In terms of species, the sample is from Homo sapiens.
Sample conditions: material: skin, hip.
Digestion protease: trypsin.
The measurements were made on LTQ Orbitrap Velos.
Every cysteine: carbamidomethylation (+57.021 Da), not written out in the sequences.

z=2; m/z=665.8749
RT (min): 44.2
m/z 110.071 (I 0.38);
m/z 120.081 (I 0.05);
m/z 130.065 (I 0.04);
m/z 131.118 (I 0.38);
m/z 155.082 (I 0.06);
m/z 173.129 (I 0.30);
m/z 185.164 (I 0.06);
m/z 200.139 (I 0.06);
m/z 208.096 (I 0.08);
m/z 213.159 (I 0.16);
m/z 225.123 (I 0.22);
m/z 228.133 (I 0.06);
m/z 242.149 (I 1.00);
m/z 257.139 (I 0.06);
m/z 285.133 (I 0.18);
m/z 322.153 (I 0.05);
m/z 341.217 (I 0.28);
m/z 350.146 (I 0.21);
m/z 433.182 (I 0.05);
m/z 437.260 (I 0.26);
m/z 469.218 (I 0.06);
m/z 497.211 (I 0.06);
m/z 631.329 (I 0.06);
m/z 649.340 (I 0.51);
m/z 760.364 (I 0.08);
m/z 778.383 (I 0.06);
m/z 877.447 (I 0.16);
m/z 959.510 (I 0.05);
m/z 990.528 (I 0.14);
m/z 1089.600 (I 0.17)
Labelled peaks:
y(3) 437.26
y(5) 649.34
y(6) 778.38
y(7) 877.45
y(8) 990.53
y(9) 1089.60
b(2) 242.15
b(3) 341.22
y(5)-H2O 631.33
y(6)-H2O 760.36
b(2)-NH3 225.12
internal VL-CO 185.16
internal QV-CO 200.14
internal VL 213.16
internal QV 228.13
internal HF-CO 257.14
internal HF 285.13
internal PDH 350.15
internal PDHF 497.21
H immonium 110.07
F immonium 120.08
Rank 1: IQVLVEPDHFK(+6) [near certain]
PTMs: a heavy SILAC label on K11; Theoretical neutral mass: 1329.7388 Da; Error: -2.7 ppm; Backbone bonds with an ion: 6 of 10; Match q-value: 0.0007; Source protein: Galectin-3 (LGALS3, P17931); Species: Homo sapiens; Observed mass: 1329.735 Da; Order not fixed by the main ion series: I1-Q2, P7-D8, H9-K11